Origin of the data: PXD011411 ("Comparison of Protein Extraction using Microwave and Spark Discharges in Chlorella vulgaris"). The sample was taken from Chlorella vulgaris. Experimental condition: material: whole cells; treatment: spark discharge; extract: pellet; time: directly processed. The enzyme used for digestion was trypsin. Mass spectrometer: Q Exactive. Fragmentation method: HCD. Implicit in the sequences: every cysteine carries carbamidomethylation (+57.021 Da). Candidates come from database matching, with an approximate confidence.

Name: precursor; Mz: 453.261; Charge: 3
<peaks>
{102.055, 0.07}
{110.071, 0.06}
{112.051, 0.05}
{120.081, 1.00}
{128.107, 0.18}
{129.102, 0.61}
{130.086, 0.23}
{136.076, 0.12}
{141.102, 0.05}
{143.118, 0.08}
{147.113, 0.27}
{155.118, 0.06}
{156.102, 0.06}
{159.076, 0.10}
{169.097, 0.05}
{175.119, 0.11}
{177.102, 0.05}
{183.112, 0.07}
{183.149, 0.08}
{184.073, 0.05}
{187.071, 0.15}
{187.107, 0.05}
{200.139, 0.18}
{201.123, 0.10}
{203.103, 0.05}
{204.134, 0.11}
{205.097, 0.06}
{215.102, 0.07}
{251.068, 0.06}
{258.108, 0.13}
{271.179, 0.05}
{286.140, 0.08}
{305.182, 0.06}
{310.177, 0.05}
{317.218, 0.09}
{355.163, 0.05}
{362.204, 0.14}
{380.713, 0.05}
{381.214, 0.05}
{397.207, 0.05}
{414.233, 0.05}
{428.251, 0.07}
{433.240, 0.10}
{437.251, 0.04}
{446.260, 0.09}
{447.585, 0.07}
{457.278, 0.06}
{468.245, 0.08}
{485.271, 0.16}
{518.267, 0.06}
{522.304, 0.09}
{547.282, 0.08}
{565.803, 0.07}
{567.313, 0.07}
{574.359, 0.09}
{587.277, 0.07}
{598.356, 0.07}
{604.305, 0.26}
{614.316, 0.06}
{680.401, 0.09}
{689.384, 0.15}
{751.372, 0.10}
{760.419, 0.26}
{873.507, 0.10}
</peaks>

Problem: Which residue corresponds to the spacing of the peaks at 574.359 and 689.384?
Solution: Observed difference: 115.025. Matching residue: aspartate (D). Residue mass: 115.027.

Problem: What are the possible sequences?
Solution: KVDAALADKEGLK
Match confidence: almost certain

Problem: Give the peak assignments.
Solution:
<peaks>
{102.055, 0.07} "imm E"
{110.071, 0.06} "?"
{112.051, 0.05} "?"
{120.081, 1.00} "?"
{128.107, 0.18} "?"
{129.102, 0.61} "y1-18"
{130.086, 0.23} "y1-17"
{136.076, 0.12} "?"
{141.102, 0.05} "?"
{143.118, 0.08} "?"
{147.113, 0.27} "y1"
{155.118, 0.06} "?"
{156.102, 0.06} "?"
{159.076, 0.10} "?"
{169.097, 0.05} "?"
{175.119, 0.11} "?"
{177.102, 0.05} "?"
{183.112, 0.07} "?"
{183.149, 0.08} "?"
{184.073, 0.05} "?"
{187.071, 0.15} "?"
{187.107, 0.05} "?"
{200.139, 0.18} "?"
{201.123, 0.10} "?"
{203.103, 0.05} "?"
{204.134, 0.11} "?"
{205.097, 0.06} "?"
{215.102, 0.07} "?"
{251.068, 0.06} "?"
{258.108, 0.13} "int(DAA)"
{271.179, 0.05} "?"
{286.140, 0.08} "int(VDA)"
{305.182, 0.06} "?"
{310.177, 0.05} "?"
{317.218, 0.09} "y3"
{355.163, 0.05} "?"
{362.204, 0.14} "?"
{380.713, 0.05} "y7^2"
{381.214, 0.05} "?"
{397.207, 0.05} "b4-17"
{414.233, 0.05} "b4"
{428.251, 0.07} "y4-18"
{433.240, 0.10} "?"
{437.251, 0.04} "y8^2"
{446.260, 0.09} "y4"
{447.585, 0.07} "precursor-17^3"
{457.278, 0.06} "a5"
{468.245, 0.08} "b5-17"
{485.271, 0.16} "b5"
{518.267, 0.06} "?"
{522.304, 0.09} "?"
{547.282, 0.08} "?"
{565.803, 0.07} "y11^2"
{567.313, 0.07} "?"
{574.359, 0.09} "y5"
{587.277, 0.07} "?"
{598.356, 0.07} "b6"
{604.305, 0.26} "?"
{614.316, 0.06} "?"
{680.401, 0.09} "?"
{689.384, 0.15} "y6"
{751.372, 0.10} "?"
{760.419, 0.26} "y7"
{873.507, 0.10} "y8"
</peaks>

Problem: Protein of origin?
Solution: Uncharacterized protein (D9Q98_009537, A0A9D4YSM2), residues 51 to 63.